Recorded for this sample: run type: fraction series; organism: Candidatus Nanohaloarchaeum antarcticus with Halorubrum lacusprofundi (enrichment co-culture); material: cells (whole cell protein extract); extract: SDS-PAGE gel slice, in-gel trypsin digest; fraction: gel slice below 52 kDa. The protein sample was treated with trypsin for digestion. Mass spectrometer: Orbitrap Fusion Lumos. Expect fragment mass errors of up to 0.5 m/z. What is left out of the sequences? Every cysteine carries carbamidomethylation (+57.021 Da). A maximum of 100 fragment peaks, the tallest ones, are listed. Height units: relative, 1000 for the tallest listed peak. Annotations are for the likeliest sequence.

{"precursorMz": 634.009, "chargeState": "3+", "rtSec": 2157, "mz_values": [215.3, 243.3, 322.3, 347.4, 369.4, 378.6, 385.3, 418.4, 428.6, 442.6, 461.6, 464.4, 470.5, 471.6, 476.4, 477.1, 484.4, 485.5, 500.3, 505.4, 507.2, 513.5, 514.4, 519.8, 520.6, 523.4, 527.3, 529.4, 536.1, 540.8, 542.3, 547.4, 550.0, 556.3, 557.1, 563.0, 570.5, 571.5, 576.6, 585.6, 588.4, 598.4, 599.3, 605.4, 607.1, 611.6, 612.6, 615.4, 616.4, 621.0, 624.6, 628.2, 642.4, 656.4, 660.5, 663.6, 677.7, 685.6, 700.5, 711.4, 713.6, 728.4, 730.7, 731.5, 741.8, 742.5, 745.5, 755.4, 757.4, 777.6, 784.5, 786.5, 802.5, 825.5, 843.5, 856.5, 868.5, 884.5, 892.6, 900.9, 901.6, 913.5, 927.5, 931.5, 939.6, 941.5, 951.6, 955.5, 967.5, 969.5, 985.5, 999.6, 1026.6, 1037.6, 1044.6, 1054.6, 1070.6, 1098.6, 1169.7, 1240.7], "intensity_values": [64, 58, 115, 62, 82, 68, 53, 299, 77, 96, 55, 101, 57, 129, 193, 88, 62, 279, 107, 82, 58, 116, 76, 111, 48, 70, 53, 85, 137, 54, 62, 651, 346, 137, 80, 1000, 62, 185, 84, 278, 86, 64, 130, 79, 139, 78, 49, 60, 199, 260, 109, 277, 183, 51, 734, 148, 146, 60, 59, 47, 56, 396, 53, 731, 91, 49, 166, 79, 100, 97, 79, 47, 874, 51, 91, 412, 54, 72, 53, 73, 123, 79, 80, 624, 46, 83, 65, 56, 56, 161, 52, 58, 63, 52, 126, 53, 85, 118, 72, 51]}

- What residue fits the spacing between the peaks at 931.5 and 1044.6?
  The spacing comes out at 113.1. That corresponds to leucine or isoleucine (L/I), residue mass 113.1.

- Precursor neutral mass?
  The expression (m/z − 1.00728) × 3 evaluates to 1899.005 Da.

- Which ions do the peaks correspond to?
  b(2) at 215.3, y(3) at 347.4, y(4) at 418.4, b(8)-H2O++ at 476.4, b(8)++ at 485.5, b(4) at 500.3, y(14)+++ at 519.8, y(5)-H2O at 529.4, y(5) at 547.4, b(9)++ at 550.0, y(15)+++ at 563.0, b(10)++ at 585.6, b(5) at 599.3, b(11)++ at 621.0, precursor-H2O+++ at 628.2, y(6)-H2O or y(12)-H2O++ at 642.4, y(6) at 660.5, b(12)++ at 677.7, b(6)-NH3 at 711.4, b(6) at 728.4, y(7) at 731.5, b(14)++ at 777.6, y(8)-H2O at 784.5, y(8) at 802.5, y(15)++ at 843.5, b(7) at 856.5, y(9)-H2O at 913.5, y(9) at 931.5, b(8)-H2O at 951.6, b(8) at 969.5, y(10)-H2O at 1026.6, y(10) at 1044.6, b(9) at 1098.6, b(10) at 1169.7, b(11) at 1240.7

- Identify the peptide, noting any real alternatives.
  VDERVEKLEAALEAATR
Match probability: 0.99
Other possibilities: none found

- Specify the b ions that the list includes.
  b2, b4, b5, b6, b7, b8, b9, b10, b11, b12 and b14.